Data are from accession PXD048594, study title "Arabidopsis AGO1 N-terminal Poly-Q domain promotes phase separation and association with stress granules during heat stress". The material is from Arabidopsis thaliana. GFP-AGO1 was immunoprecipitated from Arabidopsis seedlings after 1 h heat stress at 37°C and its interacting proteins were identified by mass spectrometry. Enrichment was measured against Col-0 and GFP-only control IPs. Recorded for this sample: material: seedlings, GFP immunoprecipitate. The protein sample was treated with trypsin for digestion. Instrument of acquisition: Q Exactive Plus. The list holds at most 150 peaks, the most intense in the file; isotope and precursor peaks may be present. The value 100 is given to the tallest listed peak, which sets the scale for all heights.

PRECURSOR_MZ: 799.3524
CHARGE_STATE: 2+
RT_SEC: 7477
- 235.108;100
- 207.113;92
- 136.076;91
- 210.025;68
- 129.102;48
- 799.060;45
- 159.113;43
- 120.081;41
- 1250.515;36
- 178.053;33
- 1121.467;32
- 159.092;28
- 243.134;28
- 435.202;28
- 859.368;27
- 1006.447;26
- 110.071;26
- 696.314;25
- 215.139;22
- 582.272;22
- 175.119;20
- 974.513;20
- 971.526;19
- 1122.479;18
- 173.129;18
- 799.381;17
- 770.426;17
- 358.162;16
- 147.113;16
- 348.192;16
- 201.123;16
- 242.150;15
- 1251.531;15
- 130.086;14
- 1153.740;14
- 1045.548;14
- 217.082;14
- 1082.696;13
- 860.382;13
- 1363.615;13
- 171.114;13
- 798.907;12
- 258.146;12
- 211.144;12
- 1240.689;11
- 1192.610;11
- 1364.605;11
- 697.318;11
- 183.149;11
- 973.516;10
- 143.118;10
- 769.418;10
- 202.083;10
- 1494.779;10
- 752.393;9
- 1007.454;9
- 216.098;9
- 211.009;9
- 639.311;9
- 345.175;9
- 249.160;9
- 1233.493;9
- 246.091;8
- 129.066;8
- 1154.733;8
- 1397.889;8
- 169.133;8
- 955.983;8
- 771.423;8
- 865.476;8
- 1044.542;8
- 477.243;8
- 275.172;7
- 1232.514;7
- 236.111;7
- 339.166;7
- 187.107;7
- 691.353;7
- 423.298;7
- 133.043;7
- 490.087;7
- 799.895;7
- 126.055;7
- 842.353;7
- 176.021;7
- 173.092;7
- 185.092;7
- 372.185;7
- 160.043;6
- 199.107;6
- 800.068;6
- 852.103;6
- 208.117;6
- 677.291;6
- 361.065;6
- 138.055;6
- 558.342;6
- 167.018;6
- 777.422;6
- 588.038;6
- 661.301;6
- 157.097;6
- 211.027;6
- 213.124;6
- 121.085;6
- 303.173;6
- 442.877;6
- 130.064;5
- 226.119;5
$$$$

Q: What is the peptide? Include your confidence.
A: AYLEDFYNFC[Carbamidomethyl]QK
Estimated confidence: 0.99

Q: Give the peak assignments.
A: 147.113 (y1 +K); 275.172 (y2 +Q); 435.202 (y3 +C[Carbamidomethyl]); 582.272 (y4 +F); 696.314 (y5 +N); 859.368 (y6 +Y); 1006.447 (y7 +F); 1121.467 (y8 +D); 1250.515 (y9 +E); 235.108 (b2 +AY); 348.192 (b3 +L); 129.102 (y1-H2O); 130.086 (y1-NH3); 258.146 (y2-NH3); 842.353 (y6-NH3); 1232.514 (y9-H2O); 1233.493 (y9-NH3); 207.113 (a2); 215.139 (internal LE-CO); 243.134 (internal LE); 358.162 (internal LED); 120.081 (immonium F); 133.043 (immonium C(cam)); 136.076 (immonium Y); 121.085 (immonium F M+1); 208.117 (a2 M+1); 236.111 (b2 M+1); 697.318 (y5 M+1); 1007.454 (y7 M+1); 1122.479 (y8 M+1)